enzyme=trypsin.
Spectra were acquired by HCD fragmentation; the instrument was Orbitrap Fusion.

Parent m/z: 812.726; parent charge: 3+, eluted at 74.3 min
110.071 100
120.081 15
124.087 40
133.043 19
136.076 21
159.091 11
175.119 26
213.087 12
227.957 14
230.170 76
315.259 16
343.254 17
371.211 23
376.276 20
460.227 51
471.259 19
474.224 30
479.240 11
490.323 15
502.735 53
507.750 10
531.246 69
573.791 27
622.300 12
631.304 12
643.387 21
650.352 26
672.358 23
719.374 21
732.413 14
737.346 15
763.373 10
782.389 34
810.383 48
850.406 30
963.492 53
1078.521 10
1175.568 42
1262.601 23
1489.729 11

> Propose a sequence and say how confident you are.
(+229.16)-IFC(+57.02)C(+57.02)HGGLSPDLSSMEQIR (prob. 0.99)

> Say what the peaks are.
{"110.071": "imm. H", "120.081": "imm. F", "133.043": "imm. C(cam)", "175.119": "y1", "213.087": "int(PD)", "230.170": "intact tag", "315.259": "a1", "343.254": "b1", "474.224": "b5++", "490.323": "b2", "502.735": "b6++", "531.246": "b7++", "622.300": "b9-H2O++", "631.304": "b9++", "650.352": "b3", "737.346": "b11++", "763.373": "y6", "782.389": "a4", "810.383": "b4", "850.406": "y7", "963.492": "y8", "1078.521": "y9", "1175.568": "y10", "1262.601": "y11", "1489.729": "y14"}

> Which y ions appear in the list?
y1, y6, y7, y8, y9, y10, y11 and y14.

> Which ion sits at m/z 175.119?
Peak at m/z 175.119, assigned y1: the last residue (R), charge 1+.

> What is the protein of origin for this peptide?
Serine/threonine-protein phosphatase alpha-1 isoform (Pp1alpha-96A, P48461), residues 167 to 185.

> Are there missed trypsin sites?
No.